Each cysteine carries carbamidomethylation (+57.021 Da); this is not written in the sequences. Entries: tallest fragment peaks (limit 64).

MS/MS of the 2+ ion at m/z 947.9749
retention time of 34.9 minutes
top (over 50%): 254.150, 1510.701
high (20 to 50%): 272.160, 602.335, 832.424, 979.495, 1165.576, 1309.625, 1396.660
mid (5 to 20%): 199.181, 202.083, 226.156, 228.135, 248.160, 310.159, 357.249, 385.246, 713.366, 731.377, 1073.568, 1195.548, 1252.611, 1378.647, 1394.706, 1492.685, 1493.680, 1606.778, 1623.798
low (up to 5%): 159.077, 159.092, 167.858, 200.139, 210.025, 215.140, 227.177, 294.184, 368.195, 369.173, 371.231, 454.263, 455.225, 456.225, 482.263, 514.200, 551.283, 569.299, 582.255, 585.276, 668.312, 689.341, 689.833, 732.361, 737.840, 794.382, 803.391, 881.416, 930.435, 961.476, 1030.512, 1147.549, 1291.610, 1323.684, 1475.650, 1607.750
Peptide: GTIINSGSWFTEK(+226.08)TK [0.90]
Chemical formula: C85H131N21O26S; Precursor error: +3.0 ppm; Matched intensity: 84%; Cleavages seen: 12 of 14; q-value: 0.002; Order taken from the database: G1-T2, T14-K15
Ions assigned: [(248.160, "y2"), (602.335, "y3"), (731.377, "y4"), (832.424, "y5"), (979.495, "y6"), (1165.576, "y7"), (1252.611, "y8"), (1309.625, "y9"), (1396.660, "y10"), (1510.701, "y11"), (1623.798, "y12"), (159.077, "b2"), (272.160, "b3"), (385.246, "b4"), (713.366, "y4-H2O"), (961.476, "y6-H2O"), (1291.610, "y9-H2O"), (1378.647, "y10-H2O"), (689.833, "y10-H2O(2+)"), (1492.685, "y11-H2O"), (1493.680, "y11-NH3"), (803.391, "y12-H2O(2+)"), (254.150, "b3-H2O"), (482.263, "b5-NH3"), (569.299, "b6-NH3"), (1147.549, "b11-NH3"), (357.249, "a4"), (199.181, "int(II-CO)"), (200.139, "int(IN-CO)"), (202.083, "int(NS)"), (215.140, "int(TI)"), (227.177, "int(II)"), (228.135, "int(IN)"), (456.225, "int(K(+226.08)T)"), (585.276, "int(TEK(+226.08))"), (159.092, "immonium W")]

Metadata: The sample: organism: Plasmodium falciparum; strain: NF54; extract: streptavidin pull-down of biotinylated proteins; method: nanoLC-MS/MS Orbitrap Exploris 480 DDA positive mode. Proteolysis was carried out with trypsin. The technique used to fragment the peptides was HCD.